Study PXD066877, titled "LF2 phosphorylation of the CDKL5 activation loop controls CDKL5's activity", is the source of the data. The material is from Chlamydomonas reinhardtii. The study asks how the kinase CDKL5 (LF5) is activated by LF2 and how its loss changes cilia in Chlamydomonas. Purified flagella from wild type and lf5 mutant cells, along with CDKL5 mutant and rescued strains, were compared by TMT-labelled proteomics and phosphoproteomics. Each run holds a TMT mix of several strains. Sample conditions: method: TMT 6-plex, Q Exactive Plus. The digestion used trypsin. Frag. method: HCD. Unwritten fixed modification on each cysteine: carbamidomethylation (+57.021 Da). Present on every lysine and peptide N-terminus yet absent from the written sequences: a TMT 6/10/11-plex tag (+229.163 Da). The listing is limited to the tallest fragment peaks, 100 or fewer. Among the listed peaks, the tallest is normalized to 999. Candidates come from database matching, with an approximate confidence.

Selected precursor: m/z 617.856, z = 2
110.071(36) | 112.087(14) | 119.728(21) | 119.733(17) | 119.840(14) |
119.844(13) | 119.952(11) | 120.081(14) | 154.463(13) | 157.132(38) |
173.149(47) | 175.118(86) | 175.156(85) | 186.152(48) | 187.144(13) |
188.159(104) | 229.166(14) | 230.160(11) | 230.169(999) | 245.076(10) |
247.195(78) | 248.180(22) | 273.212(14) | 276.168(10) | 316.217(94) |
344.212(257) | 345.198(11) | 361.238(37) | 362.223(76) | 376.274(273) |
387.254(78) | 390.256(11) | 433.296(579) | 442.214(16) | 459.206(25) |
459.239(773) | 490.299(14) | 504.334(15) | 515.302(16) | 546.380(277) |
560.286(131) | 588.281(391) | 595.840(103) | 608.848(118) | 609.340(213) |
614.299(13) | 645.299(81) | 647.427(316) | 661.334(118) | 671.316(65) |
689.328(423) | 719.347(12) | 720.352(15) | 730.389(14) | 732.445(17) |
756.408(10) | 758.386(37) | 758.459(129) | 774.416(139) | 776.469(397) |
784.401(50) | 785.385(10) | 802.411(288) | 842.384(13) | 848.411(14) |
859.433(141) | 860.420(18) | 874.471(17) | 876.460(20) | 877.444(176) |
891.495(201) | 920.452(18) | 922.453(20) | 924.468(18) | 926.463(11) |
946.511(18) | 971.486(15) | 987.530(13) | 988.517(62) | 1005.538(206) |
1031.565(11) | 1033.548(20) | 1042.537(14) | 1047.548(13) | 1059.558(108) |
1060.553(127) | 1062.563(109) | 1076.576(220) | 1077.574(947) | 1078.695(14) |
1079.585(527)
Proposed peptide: NDETLGK
Assignment confidence: confident
PTMs: only the fixed ones; Formula: C47[13C]8H93N11[15N]2O18; Theoretical neutral mass: 1233.6971 Da; Cleavages seen: 6 of 6; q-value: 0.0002; Stretches of unproven order: none
Annotated peaks: 376.274 -> y(1), 433.296 -> y(2), 546.380 -> y(3), 647.427 -> y(4), 776.469 -> y(5), 891.495 -> y(6), 344.212 -> b(1), 459.239 -> b(2), 588.281 -> b(3), 689.328 -> b(4), 802.411 -> b(5), 859.433 -> b(6), 758.459 -> y(5)-H2O, 874.471 -> y(6)-NH3, 442.214 -> b(2)-NH3, 671.316 -> b(4)-H2O, 784.401 -> b(5)-H2O, 785.385 -> b(5)-NH3, 316.217 -> a(1), 560.286 -> a(3), 661.334 -> a(4), 774.416 -> a(5), 608.848 -> prec-H2O 2+, 609.340 -> prec-NH3 2+, 245.076 -> internal DE, 459.206 -> internal DETL, 230.169 -> whole tag